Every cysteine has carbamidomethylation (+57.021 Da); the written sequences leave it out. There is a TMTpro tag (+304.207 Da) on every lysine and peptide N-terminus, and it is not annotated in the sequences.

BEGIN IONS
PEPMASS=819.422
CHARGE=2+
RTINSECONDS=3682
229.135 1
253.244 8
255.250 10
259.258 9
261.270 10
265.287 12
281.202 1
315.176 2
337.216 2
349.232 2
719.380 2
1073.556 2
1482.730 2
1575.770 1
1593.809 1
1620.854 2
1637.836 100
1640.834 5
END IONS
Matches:
1) CTPANAPVGQYR (tentative)
Ions assigned: 1637.836 (prec), 719.380 (y6)

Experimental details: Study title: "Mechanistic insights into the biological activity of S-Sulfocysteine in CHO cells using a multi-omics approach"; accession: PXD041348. The sample material stems from Cricetulus griseus. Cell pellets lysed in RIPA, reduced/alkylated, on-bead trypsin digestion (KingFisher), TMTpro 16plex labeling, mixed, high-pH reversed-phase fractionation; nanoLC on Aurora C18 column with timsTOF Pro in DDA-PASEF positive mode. Sample conditions: run type: fraction series; strain: CHO-K1 GS; material: cells; extract: tryptic peptides, high pH reversed-phase fraction; fraction: fraction 2. The enzyme used for digestion was trypsin. These spectra were measured on timsTOF Pro.